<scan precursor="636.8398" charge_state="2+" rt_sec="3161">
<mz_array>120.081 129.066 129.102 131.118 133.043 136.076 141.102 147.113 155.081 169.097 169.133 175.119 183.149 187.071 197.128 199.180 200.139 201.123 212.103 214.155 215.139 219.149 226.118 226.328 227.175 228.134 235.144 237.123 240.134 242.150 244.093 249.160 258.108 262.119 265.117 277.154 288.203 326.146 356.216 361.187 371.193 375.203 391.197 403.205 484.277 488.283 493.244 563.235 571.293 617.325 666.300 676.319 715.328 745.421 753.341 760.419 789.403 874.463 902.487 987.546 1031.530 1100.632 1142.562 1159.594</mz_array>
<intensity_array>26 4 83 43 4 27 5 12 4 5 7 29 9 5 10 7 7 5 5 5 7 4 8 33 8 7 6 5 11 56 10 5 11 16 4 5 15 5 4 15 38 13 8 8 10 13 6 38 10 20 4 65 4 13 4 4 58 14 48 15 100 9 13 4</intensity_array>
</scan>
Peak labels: {"175.119": "y1 +R", "403.205": "y3 +NN", "563.235": "y4 +C[Carbamidomethyl]", "676.319": "y5 +L", "789.403": "y6 +L", "902.487": "y7 +L", "1031.530": "y8 +E", "1159.594": "y9 +Q", "242.150": "b2 +LQ", "371.193": "b3 +E", "484.277": "b4 +L", "1142.562": "y9-17", "571.293": "y9-18(2+)", "214.155": "a2", "199.180": "internal LL-28", "227.175": "internal LL", "258.108": "internal QE", "356.216": "internal ELL", "133.043": "imm. C(cam)"}
Top hit: LQELLLC[Carbamidomethyl]NNR
Confidence in the match: near certain, 99%
Other contenders: none found
Modified residues: carbamidomethylation on C7 | Elemental formula: C53H93N17O17S | Monoisotopic mass: 1271.6656 Da | Precursor error: -0.4 ppm | Matched intensity: 49% | Cleavages seen: 8 of 9 | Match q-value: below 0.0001 | Taxon: Rattus norvegicus | Residues the ladder does not order: none

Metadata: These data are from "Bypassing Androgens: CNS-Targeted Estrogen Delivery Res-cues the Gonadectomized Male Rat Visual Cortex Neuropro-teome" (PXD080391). The sample was taken from Rattus norvegicus. Recorded for this sample: strain: Brown Norway; material: visual cortex. Protease for the digest: trypsin. Measured on Orbitrap Exploris 480.